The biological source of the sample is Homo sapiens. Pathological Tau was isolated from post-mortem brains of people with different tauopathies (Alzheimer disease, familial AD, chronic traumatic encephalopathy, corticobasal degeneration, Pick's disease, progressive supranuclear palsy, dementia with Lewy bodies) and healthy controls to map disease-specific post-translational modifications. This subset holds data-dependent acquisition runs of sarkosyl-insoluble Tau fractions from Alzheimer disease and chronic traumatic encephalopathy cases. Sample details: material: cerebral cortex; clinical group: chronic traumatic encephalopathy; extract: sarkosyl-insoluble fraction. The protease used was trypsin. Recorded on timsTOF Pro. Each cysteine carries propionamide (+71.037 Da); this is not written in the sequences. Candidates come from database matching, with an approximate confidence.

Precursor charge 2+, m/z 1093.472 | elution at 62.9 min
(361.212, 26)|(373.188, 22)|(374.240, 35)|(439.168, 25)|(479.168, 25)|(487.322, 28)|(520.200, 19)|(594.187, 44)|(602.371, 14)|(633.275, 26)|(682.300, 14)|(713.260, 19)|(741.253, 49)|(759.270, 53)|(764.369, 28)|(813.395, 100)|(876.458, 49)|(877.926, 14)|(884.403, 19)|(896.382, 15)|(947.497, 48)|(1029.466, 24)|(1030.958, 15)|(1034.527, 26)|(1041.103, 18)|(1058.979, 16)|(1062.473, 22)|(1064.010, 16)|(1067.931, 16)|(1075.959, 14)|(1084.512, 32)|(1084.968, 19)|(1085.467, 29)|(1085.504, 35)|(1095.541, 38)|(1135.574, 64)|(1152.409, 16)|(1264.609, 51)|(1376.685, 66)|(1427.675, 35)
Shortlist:
#1 EYGM[+15.9949]DFYETSACTNLNIK: very likely, 90%
PTMs: oxidation on M4 | Matched intensity: 45% | Cleavages seen: 8 of 17 | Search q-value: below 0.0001 | Protein's organism: Homo sapiens | Measured neutral mass: 2184.929 Da
Fragment ions: 374.240 = y3, 487.322 = y4, 876.458 = y7, 947.497 = y8, 1034.527 = y9, 1135.574 = y10, 1264.609 = y11, 1427.675 = y12, 759.270 = b6, 1152.409 = b9, 594.187 = b5-H2O, 741.253 = b6-H2O, 1084.968 = precursor-NH3++, 1085.467 = precursor-NH3++ iso1